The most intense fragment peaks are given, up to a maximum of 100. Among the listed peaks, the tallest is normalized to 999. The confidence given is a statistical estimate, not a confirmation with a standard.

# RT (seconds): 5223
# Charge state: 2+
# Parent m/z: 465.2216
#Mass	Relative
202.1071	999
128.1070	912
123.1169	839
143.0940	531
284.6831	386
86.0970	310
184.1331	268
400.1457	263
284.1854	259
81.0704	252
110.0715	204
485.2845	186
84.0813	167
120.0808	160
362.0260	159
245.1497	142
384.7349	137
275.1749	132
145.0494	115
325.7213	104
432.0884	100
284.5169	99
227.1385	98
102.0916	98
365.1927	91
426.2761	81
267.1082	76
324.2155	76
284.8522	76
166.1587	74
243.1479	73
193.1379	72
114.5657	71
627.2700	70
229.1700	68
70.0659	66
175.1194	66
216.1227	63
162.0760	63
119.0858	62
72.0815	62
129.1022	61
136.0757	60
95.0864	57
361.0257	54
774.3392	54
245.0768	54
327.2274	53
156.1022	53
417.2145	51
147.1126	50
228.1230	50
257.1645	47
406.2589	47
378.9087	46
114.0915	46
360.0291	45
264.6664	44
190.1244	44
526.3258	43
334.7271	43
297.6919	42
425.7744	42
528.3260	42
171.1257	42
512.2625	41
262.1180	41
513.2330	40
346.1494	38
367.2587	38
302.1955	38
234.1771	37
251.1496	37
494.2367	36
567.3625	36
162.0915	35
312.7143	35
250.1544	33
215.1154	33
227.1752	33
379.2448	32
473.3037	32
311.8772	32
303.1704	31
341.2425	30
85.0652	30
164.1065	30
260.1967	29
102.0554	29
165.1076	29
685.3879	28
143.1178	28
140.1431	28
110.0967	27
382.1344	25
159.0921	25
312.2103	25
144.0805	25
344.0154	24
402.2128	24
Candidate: (ac)-LFNIHED
Probability correct: 35%
Lower-ranked matches: none
Ions assigned:
  128.11 a1
  86.10 imm(L/I)
  400.15 y3
  110.07 imm(H)
  120.08 imm(F)
  275.17 a2
  365.19 int. NIH
  627.27 y5
  774.34 y6
  245.08 y2-H2O
  156.10 b1
  417.21 b3
  512.26 int. FNIH
  513.23 y4
  494.24 int. NIHE
  303.17 b2
  102.06 imm(E)
  382.13 y3-H2O

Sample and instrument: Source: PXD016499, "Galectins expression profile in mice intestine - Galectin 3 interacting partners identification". Sample species: Mus musculus. Sample details: strain: C57BL/6; material: jejunum enterocytes. Protein digestion was performed with trypsin. Precursors were fragmented using HCD.